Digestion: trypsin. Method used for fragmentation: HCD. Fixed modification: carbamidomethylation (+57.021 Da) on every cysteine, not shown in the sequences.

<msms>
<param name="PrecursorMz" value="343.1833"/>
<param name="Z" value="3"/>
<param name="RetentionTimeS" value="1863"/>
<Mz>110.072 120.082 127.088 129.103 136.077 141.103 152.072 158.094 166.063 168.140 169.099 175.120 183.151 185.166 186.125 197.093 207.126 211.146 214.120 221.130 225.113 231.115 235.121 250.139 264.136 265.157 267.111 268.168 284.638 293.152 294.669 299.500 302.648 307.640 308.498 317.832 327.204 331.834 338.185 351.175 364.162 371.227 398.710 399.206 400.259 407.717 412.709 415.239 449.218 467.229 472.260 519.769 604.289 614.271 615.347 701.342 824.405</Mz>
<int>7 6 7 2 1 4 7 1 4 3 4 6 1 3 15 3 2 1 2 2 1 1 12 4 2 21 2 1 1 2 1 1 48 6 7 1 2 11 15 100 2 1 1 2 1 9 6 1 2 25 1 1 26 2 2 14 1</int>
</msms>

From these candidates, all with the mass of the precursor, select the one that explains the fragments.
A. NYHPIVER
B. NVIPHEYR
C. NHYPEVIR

Which one? B, NVIPHEYR. Matched ions (b and y): 1 for A, 10 for B and 1 for C.

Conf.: high
Identified fragments: {"351.175": "y(5)^2", "302.648": "y(4)^2", "604.289": "y(4)", "467.229": "y(3)", "186.125": "a(2)", "338.185": "y(2)", "701.342": "y(5)", "235.121": "internal PH", "407.717": "y(6)^2", "110.072": "imm. H", "175.120": "y(1)", "197.093": "b(2)-NH3", "207.126": "internal PH-CO", "214.120": "b(2)", "327.204": "b(3)", "364.162": "internal PHE", "267.111": "internal HE", "449.218": "y(3)-H2O", "399.206": "y(6)-NH3^2", "211.146": "internal IP", "183.151": "internal IP-CO", "136.077": "imm. Y", "158.094": "y(1)-NH3", "225.113": "y(3)-H2O^2", "398.710": "y(6)-H2O^2"}